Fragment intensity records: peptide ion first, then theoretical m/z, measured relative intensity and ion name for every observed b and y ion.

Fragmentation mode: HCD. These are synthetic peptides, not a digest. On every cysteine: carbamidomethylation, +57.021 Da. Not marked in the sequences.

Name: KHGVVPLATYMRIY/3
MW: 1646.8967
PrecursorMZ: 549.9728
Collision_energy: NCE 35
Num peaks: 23
182.08 34 y1
261.16 5 b5 2+
266.16 15 b2
295.17 9 y2
309.69 59 b6 2+
366.23 18 b7 2+
373.19 7 y5 2+
401.75 12 b8 2+
422.25 10 b4
451.27 16 y3
452.27 9 b9 2+
521.32 50 b5
564.30 5 y9 2+
582.31 93 y4
618.37 4 b6
731.46 21 b7
745.37 85 y5
802.49 20 b8
846.42 100 y6
903.54 8 b9
917.45 85 y7
1030.54 13 y8
1127.59 3 y9

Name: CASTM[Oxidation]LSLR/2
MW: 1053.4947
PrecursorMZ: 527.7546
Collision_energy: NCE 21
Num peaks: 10
175.12 11 y1
232.08 55 b2
288.20 5 y2
319.11 14 b3
375.24 22 y3
488.32 17 y4
635.35 17 y5
736.40 23 y6
823.43 100 y7
894.47 10 y8

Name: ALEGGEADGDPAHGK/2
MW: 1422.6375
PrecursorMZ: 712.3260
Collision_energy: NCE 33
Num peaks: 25
147.11 3 y1
185.13 53 b2
204.13 17 y2
314.17 8 b3
341.19 25 y3
371.19 2 b4
412.23 3 y4
428.21 3 b5
434.20 3 y9 2+
509.28 100 y5
527.23 4 y11 2+
555.74 12 y12 2+
557.26 5 b6
620.27 14 y13 2+
624.31 4 y6
676.81 8 y14 2+
681.33 29 y7
796.36 33 y8
867.40 42 y9
915.37 4 b10
996.44 10 y10
1053.46 17 y11
1110.48 46 y12
1220.52 3 b13
1239.52 21 y13

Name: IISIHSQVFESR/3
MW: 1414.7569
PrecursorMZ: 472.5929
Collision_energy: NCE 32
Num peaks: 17
175.12 8 y1
227.18 13 b2
262.15 34 y2
314.21 1 b3
391.19 7 y3
495.24 100 y8 2+
538.26 25 y4
551.79 9 y9 2+
595.30 49 y10 2+
637.33 21 y5
651.84 27 y11 2+
765.39 25 y6
779.44 1 b7
852.42 92 y7
989.48 26 y8
1102.56 2 y9
1189.60 1 y10

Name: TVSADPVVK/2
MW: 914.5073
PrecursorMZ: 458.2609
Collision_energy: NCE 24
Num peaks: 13
147.11 2 y1
201.12 30 b2
246.18 1 y2
288.16 2 b3
358.20 1 y7 2+
407.74 2 y8 2+
442.30 10 y4
474.22 1 b5
557.33 2 y5
628.37 5 y6
715.40 100 y7
769.41 1 b8
814.47 1 y8

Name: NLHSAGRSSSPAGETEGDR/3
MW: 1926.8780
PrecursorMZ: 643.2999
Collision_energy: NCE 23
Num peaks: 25
175.12 11 y1
228.13 12 b2
365.19 44 b3
412.21 2 b8 2+
452.23 9 b4
455.73 5 b9 2+
466.21 31 y9 2+
499.24 26 b10 2+
509.73 3 y10 2+
523.26 2 b5
577.26 8 y5
583.29 20 b12 2+
611.80 3 b13 2+
676.32 12 b14 2+
703.32 17 y14 2+
726.84 2 b15 2+
738.84 28 y15 2+
763.32 10 y7
782.35 100 y16 2+
791.37 3 b16 2+
834.36 3 y8
850.88 65 y17 2+
877.39 13 b18 2+
931.41 12 y9
997.48 10 b10

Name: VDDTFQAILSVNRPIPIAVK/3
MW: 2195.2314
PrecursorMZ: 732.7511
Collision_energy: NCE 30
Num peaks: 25
147.11 20 y1
215.10 32 b2
246.18 15 y2
317.22 15 y3
330.13 31 b3
431.18 24 b4
504.32 4 y9 2+
527.36 21 y5
553.86 5 y10 2+
578.25 8 b5
597.37 24 y11 2+
653.91 45 y12 2+
706.30 4 b6
710.46 43 y13 2+
737.49 7 y7
745.97 100 y14 2+
810.00 90 y15 2+
883.54 57 y16 2+
934.06 24 y17 2+
991.58 44 y18 2+
1003.51 4 b9
1007.64 7 y9
1049.09 40 y19 2+
1193.74 9 y11
1306.82 10 y12

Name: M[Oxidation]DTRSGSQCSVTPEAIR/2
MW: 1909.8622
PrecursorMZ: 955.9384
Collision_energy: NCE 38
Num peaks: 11
175.12 31 y1
359.24 20 y3
585.34 19 y5
686.38 9 y6
785.45 7 y7
824.91 100 y15 2+
872.48 8 y8
882.42 12 y16 2+
1032.51 8 y9
1304.63 14 y12
1391.66 9 y13